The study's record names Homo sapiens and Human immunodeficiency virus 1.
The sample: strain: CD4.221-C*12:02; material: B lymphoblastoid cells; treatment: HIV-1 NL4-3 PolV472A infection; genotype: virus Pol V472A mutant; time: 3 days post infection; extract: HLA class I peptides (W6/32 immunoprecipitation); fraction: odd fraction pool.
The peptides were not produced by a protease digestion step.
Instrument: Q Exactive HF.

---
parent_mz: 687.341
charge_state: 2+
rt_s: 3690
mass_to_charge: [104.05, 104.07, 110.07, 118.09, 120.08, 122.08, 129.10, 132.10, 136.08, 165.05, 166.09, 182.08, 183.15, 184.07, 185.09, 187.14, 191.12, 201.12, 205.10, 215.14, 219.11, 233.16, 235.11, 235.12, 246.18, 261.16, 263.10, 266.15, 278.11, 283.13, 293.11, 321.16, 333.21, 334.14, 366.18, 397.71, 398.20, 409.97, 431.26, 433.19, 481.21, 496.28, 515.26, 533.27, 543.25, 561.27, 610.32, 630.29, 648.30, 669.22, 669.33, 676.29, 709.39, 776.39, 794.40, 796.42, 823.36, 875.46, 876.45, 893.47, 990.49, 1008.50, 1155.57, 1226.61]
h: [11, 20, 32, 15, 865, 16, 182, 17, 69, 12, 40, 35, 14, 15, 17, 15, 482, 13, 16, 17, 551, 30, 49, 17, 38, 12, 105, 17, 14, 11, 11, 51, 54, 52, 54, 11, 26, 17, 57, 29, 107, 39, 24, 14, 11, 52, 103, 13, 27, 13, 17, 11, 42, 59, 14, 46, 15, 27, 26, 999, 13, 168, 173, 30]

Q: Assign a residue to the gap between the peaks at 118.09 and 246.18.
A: It works out to 128.09, which fits lysine (K) (residue mass 128.09).

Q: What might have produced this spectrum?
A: FAFDPSVNYSKV (prob. 99%)

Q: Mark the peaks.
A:
118.09: y1
120.08: imm F
136.08: imm Y
185.09: PS internal
191.12: a2
219.11: b2
235.11: FD-CO internal
246.18: y2
263.10: FD internal
278.11: NY internal
333.21: y3
334.14: AFD internal
366.18: b3
398.20: PSVN internal
481.21: b4
496.28: y4
561.27: PSVNY internal
610.32: y5
648.30: PSVNYS internal
709.39: y6
796.42: y7
875.46: y8-H2O
876.45: y8-NH3
893.47: y8
990.49: y9-H2O
1008.50: y9
1155.57: y10
1226.61: y11